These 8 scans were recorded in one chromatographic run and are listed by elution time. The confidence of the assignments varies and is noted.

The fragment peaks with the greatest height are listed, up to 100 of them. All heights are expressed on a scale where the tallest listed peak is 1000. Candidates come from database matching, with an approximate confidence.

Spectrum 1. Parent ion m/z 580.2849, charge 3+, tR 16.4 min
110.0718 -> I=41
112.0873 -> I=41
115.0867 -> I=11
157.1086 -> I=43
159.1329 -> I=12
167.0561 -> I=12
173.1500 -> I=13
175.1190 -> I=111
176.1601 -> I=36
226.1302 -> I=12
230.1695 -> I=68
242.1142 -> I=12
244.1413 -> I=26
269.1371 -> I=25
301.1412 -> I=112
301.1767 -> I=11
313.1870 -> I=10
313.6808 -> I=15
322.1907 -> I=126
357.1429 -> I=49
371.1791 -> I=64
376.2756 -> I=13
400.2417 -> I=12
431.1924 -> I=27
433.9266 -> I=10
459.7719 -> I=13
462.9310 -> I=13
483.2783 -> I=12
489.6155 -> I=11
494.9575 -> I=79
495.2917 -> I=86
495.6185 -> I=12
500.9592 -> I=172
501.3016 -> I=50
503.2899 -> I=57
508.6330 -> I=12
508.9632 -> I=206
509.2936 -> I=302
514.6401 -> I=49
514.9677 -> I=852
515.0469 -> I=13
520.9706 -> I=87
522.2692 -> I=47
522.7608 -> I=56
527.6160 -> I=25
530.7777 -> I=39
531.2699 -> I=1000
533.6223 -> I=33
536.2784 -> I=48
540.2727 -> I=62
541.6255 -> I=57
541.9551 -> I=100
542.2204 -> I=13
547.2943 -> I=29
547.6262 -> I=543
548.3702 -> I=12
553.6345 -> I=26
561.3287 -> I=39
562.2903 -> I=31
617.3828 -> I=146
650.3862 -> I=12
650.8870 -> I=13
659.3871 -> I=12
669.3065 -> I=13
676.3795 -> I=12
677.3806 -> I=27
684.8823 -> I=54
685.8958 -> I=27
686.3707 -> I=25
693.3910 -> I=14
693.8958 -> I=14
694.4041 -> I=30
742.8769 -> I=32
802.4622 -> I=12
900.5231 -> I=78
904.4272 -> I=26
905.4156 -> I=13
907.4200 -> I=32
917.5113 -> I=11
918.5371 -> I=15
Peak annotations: no assignments
Peptide matches: no confident match
Observed mass: 1737.833 Da

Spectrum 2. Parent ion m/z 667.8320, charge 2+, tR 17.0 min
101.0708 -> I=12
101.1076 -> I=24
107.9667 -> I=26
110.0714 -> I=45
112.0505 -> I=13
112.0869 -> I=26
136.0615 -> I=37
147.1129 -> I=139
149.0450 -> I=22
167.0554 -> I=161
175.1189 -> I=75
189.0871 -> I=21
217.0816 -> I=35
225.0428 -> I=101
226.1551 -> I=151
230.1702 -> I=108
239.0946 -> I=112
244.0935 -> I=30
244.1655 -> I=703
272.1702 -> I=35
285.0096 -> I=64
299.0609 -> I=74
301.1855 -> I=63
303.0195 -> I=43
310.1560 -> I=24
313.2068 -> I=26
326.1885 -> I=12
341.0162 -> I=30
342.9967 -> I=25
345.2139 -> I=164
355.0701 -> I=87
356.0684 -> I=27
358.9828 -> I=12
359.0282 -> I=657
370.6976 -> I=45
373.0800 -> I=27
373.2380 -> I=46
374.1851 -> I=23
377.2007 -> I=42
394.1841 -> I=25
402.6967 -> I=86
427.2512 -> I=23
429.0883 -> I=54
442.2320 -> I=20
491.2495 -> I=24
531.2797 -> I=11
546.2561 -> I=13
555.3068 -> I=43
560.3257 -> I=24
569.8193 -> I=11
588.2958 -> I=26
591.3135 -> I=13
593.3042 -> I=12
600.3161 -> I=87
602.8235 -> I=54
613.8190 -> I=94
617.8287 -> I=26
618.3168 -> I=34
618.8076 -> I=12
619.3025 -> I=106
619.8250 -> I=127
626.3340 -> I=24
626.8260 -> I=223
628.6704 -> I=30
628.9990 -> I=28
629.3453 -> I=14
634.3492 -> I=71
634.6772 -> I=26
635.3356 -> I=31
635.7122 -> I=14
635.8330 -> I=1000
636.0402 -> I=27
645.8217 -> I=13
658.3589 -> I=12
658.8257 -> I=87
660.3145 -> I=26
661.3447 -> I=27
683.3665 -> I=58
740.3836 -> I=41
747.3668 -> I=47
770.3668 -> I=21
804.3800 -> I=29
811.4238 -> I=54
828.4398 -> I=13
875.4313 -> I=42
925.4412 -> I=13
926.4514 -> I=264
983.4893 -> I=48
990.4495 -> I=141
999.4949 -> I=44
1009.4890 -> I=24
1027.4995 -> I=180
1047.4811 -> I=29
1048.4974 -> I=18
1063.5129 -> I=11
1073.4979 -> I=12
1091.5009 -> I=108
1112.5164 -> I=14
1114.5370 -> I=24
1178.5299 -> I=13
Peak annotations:
112.09 → Imm-R-NH3
175.12 → y1
230.17 → intact tag
593.30 → b3
658.83 → p-H2O^2+
740.38 → b4
926.45 → b6
990.45 → y8
1073.50 → b7
Peptide matches:
  [TMT6plex]-DFTFEGFSR [low]
Observed mass: 1333.649 Da

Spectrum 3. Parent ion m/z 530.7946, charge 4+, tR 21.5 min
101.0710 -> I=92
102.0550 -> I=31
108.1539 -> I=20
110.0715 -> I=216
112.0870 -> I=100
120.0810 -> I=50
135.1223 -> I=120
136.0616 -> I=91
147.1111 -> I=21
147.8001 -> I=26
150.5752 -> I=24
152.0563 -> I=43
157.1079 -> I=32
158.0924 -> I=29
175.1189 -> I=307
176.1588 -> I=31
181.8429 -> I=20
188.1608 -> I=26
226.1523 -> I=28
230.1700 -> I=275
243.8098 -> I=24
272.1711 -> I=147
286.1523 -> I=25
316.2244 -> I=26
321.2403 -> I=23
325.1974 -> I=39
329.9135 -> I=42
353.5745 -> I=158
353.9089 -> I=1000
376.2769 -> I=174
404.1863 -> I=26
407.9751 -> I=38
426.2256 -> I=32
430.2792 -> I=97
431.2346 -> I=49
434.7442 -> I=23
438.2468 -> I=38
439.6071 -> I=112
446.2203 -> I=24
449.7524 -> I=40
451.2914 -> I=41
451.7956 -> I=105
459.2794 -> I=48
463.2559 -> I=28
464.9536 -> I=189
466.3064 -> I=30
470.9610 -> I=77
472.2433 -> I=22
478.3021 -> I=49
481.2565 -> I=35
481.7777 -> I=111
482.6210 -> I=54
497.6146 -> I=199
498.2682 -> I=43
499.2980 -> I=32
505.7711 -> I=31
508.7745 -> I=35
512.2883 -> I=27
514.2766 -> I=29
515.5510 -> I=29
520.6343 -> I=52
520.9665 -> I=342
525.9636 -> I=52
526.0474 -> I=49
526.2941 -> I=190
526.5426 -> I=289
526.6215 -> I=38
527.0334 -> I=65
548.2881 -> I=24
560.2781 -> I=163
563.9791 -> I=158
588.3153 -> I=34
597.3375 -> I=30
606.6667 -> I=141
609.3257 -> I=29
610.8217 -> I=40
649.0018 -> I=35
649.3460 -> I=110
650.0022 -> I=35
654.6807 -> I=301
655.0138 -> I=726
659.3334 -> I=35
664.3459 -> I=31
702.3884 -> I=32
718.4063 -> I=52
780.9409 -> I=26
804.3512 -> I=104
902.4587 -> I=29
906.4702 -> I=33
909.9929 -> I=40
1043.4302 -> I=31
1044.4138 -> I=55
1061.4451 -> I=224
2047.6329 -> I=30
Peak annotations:
101.07 → Imm-Q
102.06 → Imm-E
112.09 → Imm-R-NH3
157.11 → y1-H2O
158.09 → y1-NH3
175.12 → y1
230.17 → intact tag
286.15 → y2-NH3
353.91 → b3^3+
431.23 → y3
439.61 → b5^3+
482.62 → b6^3+
520.97 → b7^3+
526.29 → p-H2O^4+
526.54 → p-NH3^4+
560.28 → y4
563.98 → b8^3+
606.67 → b9^3+
649.35 → b10^3+
780.94 → b7^2+
804.35 → y6
1043.43 → y8-H2O
1044.41 → y8-NH3
1061.45 → y8
Peptide matches:
  [TMT6plex]-K[TMT6plex]K[TMT6plex]DQEEDEQQR [moderate]
Observed mass: 2119.149 Da

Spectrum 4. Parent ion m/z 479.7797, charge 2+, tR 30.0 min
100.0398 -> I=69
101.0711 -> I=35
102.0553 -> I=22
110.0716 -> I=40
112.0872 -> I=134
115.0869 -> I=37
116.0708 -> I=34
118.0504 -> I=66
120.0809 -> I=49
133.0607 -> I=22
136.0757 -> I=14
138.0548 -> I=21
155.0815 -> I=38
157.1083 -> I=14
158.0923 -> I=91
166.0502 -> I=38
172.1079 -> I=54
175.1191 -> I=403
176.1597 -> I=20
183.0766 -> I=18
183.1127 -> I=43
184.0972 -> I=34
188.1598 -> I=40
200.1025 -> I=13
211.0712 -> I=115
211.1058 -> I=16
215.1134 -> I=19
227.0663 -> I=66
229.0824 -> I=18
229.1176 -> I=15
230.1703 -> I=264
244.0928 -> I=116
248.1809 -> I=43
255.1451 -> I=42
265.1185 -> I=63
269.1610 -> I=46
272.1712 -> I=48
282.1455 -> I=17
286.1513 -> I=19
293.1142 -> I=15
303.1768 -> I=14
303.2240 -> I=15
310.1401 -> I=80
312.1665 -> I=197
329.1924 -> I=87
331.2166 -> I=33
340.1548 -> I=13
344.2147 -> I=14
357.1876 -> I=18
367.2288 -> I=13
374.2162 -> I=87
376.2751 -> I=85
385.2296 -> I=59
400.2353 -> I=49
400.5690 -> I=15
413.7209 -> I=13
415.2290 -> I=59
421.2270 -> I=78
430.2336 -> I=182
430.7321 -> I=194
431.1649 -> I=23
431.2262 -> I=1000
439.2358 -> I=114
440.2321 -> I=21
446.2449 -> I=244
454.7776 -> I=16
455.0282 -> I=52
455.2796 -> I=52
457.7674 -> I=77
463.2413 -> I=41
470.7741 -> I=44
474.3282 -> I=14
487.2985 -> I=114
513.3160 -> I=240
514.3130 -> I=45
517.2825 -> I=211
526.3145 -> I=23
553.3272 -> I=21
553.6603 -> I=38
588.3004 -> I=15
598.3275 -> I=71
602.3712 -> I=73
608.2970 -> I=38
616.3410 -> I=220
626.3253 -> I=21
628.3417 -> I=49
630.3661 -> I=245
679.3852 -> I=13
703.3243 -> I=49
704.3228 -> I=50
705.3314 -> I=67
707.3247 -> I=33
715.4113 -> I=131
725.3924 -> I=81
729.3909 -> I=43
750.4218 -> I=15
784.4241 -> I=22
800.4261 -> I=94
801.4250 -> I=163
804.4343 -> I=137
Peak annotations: no assignments
Peptide matches: unidentified
Observed mass: 957.545 Da

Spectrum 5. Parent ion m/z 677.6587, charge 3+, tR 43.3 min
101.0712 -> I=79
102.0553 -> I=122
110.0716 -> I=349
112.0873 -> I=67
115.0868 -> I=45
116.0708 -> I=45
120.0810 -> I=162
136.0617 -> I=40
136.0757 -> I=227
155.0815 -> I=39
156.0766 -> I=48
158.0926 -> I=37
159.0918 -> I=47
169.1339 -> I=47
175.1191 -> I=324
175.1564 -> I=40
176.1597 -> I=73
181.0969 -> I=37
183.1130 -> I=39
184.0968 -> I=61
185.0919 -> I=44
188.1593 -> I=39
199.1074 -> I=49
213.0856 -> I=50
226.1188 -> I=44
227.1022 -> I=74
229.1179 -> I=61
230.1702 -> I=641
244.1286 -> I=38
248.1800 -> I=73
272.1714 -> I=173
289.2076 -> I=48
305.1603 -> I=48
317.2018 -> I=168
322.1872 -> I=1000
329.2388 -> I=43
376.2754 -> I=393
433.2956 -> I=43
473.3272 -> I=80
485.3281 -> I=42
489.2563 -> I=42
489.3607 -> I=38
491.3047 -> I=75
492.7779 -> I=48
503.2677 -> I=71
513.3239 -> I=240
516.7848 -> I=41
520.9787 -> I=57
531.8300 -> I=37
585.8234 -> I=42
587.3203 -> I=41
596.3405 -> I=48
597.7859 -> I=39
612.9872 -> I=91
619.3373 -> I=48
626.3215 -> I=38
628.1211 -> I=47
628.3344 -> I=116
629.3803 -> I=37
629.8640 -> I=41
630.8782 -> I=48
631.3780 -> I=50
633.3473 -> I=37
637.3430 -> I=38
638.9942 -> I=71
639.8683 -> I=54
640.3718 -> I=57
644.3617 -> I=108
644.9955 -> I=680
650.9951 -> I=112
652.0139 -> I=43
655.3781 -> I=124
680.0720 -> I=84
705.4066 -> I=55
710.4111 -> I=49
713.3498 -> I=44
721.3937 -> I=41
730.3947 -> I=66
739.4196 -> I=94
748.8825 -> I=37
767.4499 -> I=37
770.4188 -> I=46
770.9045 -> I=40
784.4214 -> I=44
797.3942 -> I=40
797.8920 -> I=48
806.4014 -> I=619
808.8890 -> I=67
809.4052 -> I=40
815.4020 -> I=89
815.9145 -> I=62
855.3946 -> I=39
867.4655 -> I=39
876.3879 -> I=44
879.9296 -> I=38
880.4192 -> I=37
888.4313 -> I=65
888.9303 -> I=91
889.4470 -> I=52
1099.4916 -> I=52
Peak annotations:
101.07 → Imm-Q
102.06 → Imm-E
112.09 → Imm-R-NH3
120.08 → Imm-F
158.09 → y1-NH3
175.12 → y1
230.17 → intact tag
289.21 → a1
305.16 → y2-NH3
317.20 → b1
322.19 → y2
485.33 → a3
513.32 → b3
597.79 → y9-H3PO4^2+
645.00 → p-H3PO4^3+
739.42 → b5
748.88 → b11-H3PO4^2+
806.40 → b12-H3PO4^2+
808.89 → y13-H3PO4^2+
855.39 → b12^2+
879.93 → b13-H3PO4^2+
Peptide matches:
  [TMT6plex]-SPVPEQFQS[Phospho]REDFR [moderate]
Observed mass: 2029.954 Da

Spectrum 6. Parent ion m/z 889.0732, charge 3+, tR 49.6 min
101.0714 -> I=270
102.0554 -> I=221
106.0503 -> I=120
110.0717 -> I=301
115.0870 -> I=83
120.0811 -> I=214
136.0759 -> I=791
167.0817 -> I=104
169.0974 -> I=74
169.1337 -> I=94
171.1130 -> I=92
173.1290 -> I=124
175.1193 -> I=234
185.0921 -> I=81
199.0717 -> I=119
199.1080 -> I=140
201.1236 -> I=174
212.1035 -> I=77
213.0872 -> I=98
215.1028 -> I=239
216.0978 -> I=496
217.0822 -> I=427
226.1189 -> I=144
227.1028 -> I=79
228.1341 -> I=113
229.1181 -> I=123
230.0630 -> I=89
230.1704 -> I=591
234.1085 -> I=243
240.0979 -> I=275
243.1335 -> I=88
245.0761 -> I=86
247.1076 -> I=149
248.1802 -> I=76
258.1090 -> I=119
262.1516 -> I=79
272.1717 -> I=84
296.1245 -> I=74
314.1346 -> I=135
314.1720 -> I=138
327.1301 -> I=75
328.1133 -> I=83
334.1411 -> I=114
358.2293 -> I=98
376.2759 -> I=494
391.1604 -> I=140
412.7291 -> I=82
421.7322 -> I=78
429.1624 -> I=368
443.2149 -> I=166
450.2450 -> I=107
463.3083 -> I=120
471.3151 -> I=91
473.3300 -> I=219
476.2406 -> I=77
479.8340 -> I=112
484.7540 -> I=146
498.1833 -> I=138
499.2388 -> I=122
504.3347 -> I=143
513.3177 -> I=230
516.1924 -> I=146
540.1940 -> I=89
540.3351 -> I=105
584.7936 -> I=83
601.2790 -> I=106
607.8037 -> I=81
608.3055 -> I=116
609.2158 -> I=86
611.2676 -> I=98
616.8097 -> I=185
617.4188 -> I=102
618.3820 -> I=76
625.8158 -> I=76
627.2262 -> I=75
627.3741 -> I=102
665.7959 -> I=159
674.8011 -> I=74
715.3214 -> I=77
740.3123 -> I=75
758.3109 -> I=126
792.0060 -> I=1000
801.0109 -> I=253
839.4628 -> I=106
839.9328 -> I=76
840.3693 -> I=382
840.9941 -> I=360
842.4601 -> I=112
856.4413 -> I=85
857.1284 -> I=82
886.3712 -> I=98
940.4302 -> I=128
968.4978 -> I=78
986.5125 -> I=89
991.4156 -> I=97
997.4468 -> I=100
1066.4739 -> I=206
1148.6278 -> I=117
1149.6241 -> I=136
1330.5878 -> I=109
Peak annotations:
101.07 → Imm-Q
102.06 → Imm-E
106.05 → y1
136.08 → Imm-Y
216.10 → y2-H2O
217.08 → y2-NH3
230.17 → intact tag
234.11 → y2
296.12 → int(PTD-H2O)
314.13 → int(PTD)
358.23 → b1
429.16 → int(PTDD)
471.32 → b2
476.24 → y4
516.19 → int(PTDDS)
540.34 → b3-H3PO4
627.37 → b4-H3PO4
842.46 → b6-H3PO4
940.43 → b6
986.51 → b8-H3PO4
991.42 → y9
997.45 → b7
1066.47 → b8-H2O
1330.59 → b10-H2O
Peptide matches:
  [TMT6plex]-QLS[Phospho]SSQGSYTVVQPTDDSLEQS [low]
  [TMT6plex]-QLSS[Phospho]SQGSYTVVQPTDDSLEQS [very low]
  [TMT6plex]-QLSSS[Phospho]QGSYTVVQPTDDSLEQS [very low]
Source protein: FERM domain-containing protein 8 (Frmd8, Q3UFK8)
Protein positions: 445-466
Observed mass: 2664.198 Da

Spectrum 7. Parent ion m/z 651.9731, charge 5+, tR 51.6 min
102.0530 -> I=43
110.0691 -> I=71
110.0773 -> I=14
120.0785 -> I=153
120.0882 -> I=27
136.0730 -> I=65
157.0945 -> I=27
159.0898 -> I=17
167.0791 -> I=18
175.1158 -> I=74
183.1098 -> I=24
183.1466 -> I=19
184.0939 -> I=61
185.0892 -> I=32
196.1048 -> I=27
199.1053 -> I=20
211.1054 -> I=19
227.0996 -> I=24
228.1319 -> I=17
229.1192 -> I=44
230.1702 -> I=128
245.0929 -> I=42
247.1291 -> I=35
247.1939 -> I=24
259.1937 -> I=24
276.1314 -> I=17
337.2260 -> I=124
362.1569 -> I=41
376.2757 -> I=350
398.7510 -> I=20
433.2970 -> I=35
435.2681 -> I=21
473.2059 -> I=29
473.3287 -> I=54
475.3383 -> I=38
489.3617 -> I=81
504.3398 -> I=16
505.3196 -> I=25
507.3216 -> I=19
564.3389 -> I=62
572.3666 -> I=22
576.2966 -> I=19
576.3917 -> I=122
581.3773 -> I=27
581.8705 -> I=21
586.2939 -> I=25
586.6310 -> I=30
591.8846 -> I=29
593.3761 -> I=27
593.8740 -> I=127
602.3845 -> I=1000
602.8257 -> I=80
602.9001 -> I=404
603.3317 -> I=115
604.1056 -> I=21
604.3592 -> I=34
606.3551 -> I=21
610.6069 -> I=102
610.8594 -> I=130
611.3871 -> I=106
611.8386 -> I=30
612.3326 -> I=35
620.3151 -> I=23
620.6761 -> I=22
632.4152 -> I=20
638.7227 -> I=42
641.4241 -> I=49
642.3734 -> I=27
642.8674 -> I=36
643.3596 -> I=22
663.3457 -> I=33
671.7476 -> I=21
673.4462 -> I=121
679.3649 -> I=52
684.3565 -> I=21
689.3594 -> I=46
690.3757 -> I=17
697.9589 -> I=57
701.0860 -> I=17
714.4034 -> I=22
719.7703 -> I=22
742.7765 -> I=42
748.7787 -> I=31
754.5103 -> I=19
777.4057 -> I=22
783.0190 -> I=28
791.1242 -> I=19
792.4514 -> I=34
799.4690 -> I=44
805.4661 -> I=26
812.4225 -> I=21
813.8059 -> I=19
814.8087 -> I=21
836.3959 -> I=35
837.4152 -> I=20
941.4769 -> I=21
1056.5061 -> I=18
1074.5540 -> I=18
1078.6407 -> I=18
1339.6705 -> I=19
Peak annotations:
110.07 → Imm-H
230.17 → intact tag
337.23 → y4^2+
376.28 → y1
489.36 → y2
576.39 → y3
591.88 → b8^2+
632.42 → b9-H2O^2+
638.72 → b15^3+
641.42 → b9^2+
671.75 → b16^3+
673.45 → y4
697.96 → b10^2+
719.77 → b18^3+
754.51 → b11^2+
783.02 → b12^2+
837.42 → y14-H2O^2+
Peptide matches:
  [TMT6plex]-K[TMT6plex]IPAGAVSVLLGHPDVSGS[Phospho]TSAPSLK[TMT6plex] [very low]
  [TMT6plex]-K[TMT6plex]IPAGAVSVLLGHPDVS[Phospho]GSTSAPSLK[TMT6plex] [very low]
  [TMT6plex]-K[TMT6plex]IPAGAVSVLLGHPDVSGSTS[Phospho]APSLK[TMT6plex] [very low]
  [TMT6plex]-K[TMT6plex]IPAGAVSVLLGHPDVSGST[Phospho]SAPSLK[TMT6plex] [very low]
Source protein: WASH complex subunit 2 (Washc2, Q6PGL7)
Protein positions: 394-419
Observed mass: 3254.829 Da

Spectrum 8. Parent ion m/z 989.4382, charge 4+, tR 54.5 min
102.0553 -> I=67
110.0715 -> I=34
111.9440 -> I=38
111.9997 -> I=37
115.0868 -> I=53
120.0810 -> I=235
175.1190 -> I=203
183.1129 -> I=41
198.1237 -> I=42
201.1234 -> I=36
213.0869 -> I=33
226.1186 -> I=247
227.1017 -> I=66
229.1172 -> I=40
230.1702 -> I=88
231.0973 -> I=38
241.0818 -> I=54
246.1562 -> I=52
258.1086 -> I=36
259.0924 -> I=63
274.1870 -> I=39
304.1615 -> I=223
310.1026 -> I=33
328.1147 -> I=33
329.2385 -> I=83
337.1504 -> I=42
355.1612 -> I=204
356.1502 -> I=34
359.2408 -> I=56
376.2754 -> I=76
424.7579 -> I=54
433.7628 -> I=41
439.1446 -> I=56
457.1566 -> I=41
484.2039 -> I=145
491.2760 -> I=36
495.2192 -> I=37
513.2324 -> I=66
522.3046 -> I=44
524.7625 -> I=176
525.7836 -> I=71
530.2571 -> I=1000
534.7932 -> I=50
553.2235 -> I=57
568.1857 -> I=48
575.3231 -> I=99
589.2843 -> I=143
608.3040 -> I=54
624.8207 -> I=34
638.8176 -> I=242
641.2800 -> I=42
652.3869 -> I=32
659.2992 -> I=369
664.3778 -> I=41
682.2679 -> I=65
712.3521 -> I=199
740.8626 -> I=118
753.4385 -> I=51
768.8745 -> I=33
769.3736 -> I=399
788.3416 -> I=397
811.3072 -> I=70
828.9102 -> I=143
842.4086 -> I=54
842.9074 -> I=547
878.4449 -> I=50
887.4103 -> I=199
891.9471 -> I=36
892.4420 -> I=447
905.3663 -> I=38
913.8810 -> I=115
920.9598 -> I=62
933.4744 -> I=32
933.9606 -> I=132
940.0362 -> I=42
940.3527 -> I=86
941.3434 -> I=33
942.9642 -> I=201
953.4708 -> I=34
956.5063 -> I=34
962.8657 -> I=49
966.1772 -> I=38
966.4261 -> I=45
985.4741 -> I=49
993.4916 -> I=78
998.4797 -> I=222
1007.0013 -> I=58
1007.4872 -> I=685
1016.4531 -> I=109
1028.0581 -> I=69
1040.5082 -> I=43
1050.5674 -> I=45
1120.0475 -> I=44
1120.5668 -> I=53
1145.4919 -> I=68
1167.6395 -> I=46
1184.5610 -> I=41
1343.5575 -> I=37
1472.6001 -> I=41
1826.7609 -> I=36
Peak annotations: no assignments
Peptide matches: unassigned
Observed mass: 3953.724 Da
A peptide near this m/z would explain some peaks: [TMT6plex]-VPPETIDSVIVGNVM[Oxidation]QSSSDAAYLAR (3+), giving y1 175.12, y2 246.16, y3 359.24, y4 522.30, b4 652.39, y6 664.38, b5 753.44, y9 953.47, b9 1167.64

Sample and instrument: The biological source of the sample is Mus musculus. Experimental condition: material: liver; extract: phosphopeptides (IMAC enrichment). Protease for the digest: trypsin. Tandem mass spectra were obtained on Q Exactive Plus by means of HCD fragmentation.